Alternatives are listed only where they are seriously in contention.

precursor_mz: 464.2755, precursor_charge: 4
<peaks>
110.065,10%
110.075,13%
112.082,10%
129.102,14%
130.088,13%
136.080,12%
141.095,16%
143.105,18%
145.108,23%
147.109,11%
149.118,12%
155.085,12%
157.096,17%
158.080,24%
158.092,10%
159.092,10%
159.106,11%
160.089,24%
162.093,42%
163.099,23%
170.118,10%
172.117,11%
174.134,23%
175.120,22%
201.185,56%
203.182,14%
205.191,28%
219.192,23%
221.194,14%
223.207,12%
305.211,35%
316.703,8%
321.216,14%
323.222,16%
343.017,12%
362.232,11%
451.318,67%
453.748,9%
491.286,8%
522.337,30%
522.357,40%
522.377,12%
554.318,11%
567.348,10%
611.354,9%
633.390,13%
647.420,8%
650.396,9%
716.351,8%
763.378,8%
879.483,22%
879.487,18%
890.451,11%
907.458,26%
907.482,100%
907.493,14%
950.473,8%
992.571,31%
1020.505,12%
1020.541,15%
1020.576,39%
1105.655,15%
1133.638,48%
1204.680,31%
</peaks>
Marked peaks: 451.318 (y1 +K(itraq8)), 522.357 (y2 +A), 907.482 (b5), 1020.576 (b6 +I), 1133.638 (b7 +L), 1204.680 (b8 +A), 633.390 (y3-NH3), 890.451 (b5-NH3), 879.487 (a5), 992.571 (a6), 1105.655 (a7), 305.211 (tag ion)
Best hit: (itraq8)-TSREEILAQAK(itraq8) - high, 99%
Modifications: an iTRAQ 8-plex tag on the N-terminus and an iTRAQ 8-plex tag on K11
Monoisotopic mass: 1853.0832 Da
Mass error: -5.5 ppm
Share of listed intensity explained: 35%
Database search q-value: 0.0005

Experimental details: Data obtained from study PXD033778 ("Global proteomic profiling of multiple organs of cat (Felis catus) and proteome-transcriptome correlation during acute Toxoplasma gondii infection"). The biological material was derived from Felis catus. Digest: trypsin. Acquisition was done on TripleTOF 5600.